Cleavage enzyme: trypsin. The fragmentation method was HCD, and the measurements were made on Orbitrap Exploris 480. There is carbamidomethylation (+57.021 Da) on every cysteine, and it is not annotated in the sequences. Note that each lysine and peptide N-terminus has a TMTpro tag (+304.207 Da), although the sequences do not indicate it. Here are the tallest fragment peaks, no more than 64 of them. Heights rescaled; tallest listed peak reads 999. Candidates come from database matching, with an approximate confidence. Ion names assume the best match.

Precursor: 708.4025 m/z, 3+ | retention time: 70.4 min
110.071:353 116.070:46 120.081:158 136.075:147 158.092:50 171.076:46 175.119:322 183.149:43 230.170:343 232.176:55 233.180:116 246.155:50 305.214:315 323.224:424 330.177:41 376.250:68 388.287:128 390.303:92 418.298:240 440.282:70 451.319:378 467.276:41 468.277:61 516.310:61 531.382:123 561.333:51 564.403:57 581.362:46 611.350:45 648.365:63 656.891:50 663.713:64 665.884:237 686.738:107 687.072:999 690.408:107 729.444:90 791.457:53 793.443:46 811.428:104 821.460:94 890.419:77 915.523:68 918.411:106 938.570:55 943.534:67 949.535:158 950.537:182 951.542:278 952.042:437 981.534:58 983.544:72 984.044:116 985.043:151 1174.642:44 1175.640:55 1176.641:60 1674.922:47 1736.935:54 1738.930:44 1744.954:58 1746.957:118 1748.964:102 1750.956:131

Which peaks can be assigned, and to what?
m/z 687.072: p-CH4SO 3+
m/z 175.119: y1
m/z 305.214: cleaved tag
m/z 418.298: b1
m/z 665.884: y9 2+
m/z 136.075: immonium Y
m/z 531.382: b2
m/z 811.428: y7
m/z 390.303: a1
m/z 729.444: b4-CH4SO
m/z 648.365: y6
m/z 561.333: y5
m/z 158.092: y1-NH3
m/z 246.155: y2
m/z 656.891: b6 2+
m/z 793.443: b4
m/z 330.177: y3-NH3

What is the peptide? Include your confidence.
LLM[+15.9949]DSKYSTLTAR
Match confidence: confident, 99%

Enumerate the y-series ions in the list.
y1, y2, y5, y6, y7 and y9.

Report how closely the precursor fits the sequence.
The calculated m/z equals 708.4057; accordingly, the error equals -4.5 ppm.

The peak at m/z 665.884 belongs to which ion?
Ion y9 2+ is the peak at m/z 665.884: the last 9 residues (SKYSTLTAR), charge 2+.

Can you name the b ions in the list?
b1, b2, b4 and b6.